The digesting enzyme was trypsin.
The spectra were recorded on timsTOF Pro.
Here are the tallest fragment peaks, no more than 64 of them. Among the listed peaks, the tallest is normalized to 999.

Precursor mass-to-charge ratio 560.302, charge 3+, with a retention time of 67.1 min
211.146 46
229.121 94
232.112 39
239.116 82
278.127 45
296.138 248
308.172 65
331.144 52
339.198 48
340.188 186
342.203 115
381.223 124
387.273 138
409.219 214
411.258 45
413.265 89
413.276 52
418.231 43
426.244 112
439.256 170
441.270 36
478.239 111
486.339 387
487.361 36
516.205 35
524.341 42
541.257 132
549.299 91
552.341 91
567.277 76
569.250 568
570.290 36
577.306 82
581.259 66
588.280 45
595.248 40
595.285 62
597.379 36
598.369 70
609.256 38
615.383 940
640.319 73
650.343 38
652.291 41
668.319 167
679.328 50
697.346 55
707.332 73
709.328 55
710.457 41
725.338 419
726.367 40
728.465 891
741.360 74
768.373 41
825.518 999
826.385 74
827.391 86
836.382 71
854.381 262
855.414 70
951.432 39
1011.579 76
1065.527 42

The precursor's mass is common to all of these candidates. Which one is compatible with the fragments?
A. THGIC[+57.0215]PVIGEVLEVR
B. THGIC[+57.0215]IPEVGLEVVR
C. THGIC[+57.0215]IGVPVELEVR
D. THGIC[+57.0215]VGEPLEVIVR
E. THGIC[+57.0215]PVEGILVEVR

Answer: D (THGIC[+57.0215]VGEPLEVIVR). b and y ion matches: 5 for A, 5 for B, 4 for C, 15 for D and 7 for E.

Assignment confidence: firm
What each peak is: 211.146 is internal PL, 239.116 is b2, 278.127 is b3-H2O, 296.138 is b3, 308.172 is internal HGI, 331.144 is internal GIC[+57.0215], 340.188 is internal EPL, 342.203 is internal LEV, 381.223 is a4, 387.273 is y3, 409.219 is b4, 413.265 is y7++, 439.256 is internal PLEV, 441.270 is internal EVIV, 486.339 is y4, 541.257 is a5, 552.341 is internal PLEVI, 569.250 is b5, 588.280 is b11-H2O++, 615.383 is y5, 640.319 is a6, 668.319 is b6, 697.346 is a7, 707.332 is b7-H2O, 710.457 is y6-H2O, 725.338 is b7, 728.465 is y6, 825.518 is y7, 826.385 is a8, 854.381 is b8, 951.432 is b9, 1011.579 is y9